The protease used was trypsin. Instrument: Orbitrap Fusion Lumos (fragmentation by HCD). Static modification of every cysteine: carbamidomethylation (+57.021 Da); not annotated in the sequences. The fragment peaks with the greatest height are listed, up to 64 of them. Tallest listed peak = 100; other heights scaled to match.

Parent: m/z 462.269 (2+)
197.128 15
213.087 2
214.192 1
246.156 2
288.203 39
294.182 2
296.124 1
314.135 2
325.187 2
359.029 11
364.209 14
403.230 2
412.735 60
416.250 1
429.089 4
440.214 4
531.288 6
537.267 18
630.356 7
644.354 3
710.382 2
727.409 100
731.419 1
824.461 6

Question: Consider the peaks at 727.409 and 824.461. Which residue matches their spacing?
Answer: Peak-to-peak difference 97.052; matches proline (P), residue mass 97.053.

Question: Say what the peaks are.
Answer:
y2: 288.203
y3: 403.230
y4: 531.288
y5: 630.356
y6: 727.409
y6++: 364.209
y7: 824.461
y7++: 412.735
b2: 197.128
b3: 294.182
y6-NH3: 710.382
internal PVQ: 325.187
internal PVQD: 440.214
internal PPVQD: 537.267

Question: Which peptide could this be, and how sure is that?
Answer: VPPVQDLR - 0.99

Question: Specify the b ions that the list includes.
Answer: b2 and b3.

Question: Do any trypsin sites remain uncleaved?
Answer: None were missed.

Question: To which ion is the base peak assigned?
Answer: That peak, m/z 727.409, is y6: the last 6 residues (PVQDLR), charge 1+.

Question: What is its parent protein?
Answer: Vesicular-fusion protein SEC18 (CTHT_0006660, G0RYH0, Chaetomium thermophilum), residues 793 to 800.